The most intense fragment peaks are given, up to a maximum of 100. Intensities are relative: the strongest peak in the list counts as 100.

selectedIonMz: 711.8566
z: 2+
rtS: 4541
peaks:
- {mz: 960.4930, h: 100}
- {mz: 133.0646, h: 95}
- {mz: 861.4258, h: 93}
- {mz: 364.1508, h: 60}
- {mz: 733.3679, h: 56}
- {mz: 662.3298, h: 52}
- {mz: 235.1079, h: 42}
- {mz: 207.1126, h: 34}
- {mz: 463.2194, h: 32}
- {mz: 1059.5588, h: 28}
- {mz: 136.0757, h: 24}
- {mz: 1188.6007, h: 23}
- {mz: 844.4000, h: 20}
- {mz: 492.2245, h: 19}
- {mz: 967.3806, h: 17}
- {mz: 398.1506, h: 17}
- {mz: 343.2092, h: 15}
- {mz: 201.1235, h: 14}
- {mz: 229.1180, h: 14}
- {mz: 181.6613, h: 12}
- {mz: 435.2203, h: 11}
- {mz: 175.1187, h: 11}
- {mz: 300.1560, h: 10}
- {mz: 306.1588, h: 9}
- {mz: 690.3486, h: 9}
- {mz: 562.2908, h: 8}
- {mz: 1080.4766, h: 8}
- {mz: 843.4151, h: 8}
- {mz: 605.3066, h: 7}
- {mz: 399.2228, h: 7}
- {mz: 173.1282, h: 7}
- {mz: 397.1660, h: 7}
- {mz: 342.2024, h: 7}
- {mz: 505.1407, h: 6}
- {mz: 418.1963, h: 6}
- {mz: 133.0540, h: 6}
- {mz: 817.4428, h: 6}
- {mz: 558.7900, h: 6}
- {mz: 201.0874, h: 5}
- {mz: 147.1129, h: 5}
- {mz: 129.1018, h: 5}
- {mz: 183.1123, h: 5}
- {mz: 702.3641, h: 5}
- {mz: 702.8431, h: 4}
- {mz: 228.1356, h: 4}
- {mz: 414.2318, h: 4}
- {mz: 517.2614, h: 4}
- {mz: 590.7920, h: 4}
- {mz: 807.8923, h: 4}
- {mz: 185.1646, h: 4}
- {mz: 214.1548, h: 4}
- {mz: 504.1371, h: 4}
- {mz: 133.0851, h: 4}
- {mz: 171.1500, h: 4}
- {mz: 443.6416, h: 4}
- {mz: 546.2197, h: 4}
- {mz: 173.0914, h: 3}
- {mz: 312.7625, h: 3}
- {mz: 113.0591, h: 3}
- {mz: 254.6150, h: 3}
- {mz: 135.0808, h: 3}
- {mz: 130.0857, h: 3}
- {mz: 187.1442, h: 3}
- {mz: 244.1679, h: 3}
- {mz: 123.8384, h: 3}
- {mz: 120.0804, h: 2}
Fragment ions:
m/z 136.0757: Y immonium
m/z 173.0914: internal AE-CO
m/z 175.1187: y1
m/z 201.0874: internal AE
m/z 201.1235: internal EV-CO
m/z 207.1126: a2
m/z 228.1356: internal VQ
m/z 229.1180: internal EV
m/z 235.1079: b2
m/z 300.1560: internal AEV
m/z 306.1588: y2
m/z 364.1508: b3
m/z 399.2228: internal AEVV
m/z 463.2194: b4
m/z 492.2245: y4
m/z 562.2908: b5
m/z 605.3066: y5
m/z 662.3298: y6
m/z 690.3486: b6
m/z 733.3679: y7
m/z 843.4151: y8-H2O
m/z 844.4000: y8-NH3
m/z 861.4258: y8
m/z 960.4930: y9
m/z 1059.5588: y10
m/z 1188.6007: y11
Leading candidate: YAEVVQAGLGEMR, almost certain, 99%
Formula: C61H99N17O20S; Cleavages seen: 10 of 12; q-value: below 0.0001; Organism: Mycobacterium tuberculosis; Residues whose order the peaks leave open: Y1-A2, G10-E11

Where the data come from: Origin (species): Mycobacterium tuberculosis H37Rv. The digesting enzyme was trypsin. Instrument | Orbitrap Eclipse.